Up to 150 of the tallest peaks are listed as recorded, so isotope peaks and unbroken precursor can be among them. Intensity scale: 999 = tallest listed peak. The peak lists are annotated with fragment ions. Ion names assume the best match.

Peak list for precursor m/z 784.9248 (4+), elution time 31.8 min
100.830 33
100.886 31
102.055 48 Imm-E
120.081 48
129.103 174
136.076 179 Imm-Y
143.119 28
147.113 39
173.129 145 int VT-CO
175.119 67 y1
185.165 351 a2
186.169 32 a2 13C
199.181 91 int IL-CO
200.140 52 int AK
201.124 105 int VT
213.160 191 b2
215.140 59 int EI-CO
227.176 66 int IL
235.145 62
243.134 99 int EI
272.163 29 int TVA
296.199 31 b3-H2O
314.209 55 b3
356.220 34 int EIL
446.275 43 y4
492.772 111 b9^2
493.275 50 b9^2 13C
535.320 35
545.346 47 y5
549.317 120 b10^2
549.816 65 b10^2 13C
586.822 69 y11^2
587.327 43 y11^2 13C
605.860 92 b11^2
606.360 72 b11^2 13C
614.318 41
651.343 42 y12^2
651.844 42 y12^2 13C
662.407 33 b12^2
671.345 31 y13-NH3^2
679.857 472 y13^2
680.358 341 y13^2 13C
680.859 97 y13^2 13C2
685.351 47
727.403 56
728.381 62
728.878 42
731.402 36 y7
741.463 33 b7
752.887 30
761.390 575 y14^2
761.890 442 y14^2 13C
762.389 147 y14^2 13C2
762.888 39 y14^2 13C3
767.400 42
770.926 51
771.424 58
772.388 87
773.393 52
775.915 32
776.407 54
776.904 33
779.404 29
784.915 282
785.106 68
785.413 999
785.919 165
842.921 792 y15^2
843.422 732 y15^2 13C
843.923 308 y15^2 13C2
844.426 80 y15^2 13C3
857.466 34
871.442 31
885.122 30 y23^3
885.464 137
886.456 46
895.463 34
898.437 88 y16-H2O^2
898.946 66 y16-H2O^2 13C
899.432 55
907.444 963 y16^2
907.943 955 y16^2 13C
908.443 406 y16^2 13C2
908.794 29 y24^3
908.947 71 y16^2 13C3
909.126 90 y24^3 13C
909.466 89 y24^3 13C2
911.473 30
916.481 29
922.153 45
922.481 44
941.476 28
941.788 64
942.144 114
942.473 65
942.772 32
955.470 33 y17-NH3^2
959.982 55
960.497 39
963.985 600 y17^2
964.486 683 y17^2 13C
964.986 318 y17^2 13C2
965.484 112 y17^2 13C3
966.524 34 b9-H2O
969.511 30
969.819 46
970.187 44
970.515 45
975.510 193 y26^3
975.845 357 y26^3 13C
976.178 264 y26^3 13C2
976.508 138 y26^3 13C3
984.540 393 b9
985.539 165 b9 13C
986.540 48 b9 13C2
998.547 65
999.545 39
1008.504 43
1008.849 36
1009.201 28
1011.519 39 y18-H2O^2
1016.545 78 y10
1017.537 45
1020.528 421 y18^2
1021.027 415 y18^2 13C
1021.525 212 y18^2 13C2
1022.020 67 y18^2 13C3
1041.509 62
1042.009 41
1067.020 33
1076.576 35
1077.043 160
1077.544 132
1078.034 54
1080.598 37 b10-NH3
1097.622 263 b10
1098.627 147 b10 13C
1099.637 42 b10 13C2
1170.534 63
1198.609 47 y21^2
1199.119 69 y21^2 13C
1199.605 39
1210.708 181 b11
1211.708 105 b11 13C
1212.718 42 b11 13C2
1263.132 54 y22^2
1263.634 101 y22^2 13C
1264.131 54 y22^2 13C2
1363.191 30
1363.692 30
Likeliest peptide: LVTVAKENEILIEYYGERPSTGEVSLAR (0.50) / LVTVAKENEILLEYYGERPSTGEVSLAR (0.50)
The sequence fits with Ile and with Leu.

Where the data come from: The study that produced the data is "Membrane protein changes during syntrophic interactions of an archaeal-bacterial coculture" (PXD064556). The study's record names Nitratidesulfovibrio vulgaris str. Hildenborough and Methanococcus maripaludis S2. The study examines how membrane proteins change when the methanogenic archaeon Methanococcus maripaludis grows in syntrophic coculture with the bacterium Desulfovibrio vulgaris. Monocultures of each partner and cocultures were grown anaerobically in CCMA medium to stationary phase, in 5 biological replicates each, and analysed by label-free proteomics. Sample conditions: treatment: monoculture; material: whole cells; medium: CCMA medium, anaerobic, 37 °C; time: stationary phase. The protein sample was treated with trypsin for digestion. Acquisition: HCD on Orbitrap Exploris 480.